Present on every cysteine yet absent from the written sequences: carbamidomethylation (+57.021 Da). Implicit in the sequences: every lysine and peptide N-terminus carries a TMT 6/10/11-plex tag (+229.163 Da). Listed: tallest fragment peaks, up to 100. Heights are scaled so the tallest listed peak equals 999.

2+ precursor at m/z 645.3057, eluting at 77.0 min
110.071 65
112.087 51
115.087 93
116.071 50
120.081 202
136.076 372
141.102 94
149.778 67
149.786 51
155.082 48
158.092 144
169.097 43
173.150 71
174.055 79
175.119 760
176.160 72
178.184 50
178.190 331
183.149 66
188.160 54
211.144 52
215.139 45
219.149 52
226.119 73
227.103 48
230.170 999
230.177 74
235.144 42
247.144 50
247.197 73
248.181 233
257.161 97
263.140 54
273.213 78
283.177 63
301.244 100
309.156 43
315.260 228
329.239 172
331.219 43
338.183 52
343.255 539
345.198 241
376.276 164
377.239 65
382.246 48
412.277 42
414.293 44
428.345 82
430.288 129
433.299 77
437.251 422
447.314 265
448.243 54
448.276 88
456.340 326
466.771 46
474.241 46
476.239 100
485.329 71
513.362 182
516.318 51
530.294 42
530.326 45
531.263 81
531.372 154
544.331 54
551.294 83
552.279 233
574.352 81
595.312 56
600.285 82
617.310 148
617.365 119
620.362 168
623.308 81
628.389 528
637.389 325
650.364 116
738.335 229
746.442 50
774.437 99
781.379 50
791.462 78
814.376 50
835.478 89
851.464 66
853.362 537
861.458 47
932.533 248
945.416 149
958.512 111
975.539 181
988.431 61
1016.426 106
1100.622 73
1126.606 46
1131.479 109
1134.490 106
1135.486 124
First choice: DMFDDYVR (prob. 99%)
Explained intensity: 37%; Bond coverage: 7 of 7; From protein: Carbohydrate-responsive element-binding protein (MLXIPL, Q9NP71); Organism: Homo sapiens; Residues the ladder does not order: none
Peaks accounted for: 112.087 -> imm. R-NH3; 120.081 -> imm. F; 136.076 -> imm. Y; 158.092 -> y1-NH3; 175.119 -> y1; 230.170 -> whole tag; 257.161 -> y2-NH3; 345.198 -> b1; 437.251 -> y3; 448.243 -> a2; 476.239 -> b2; 552.279 -> y4; 595.312 -> a3; 623.308 -> b3; 738.335 -> b4; 814.376 -> y6; 853.362 -> b5; 945.416 -> y7; 988.431 -> a6; 1016.426 -> b6

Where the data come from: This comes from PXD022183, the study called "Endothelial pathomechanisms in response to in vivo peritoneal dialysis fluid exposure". In terms of species, the sample is from Homo sapiens. Enzyme: trypsin. How were the spectra acquired? On Q Exactive, using HCD.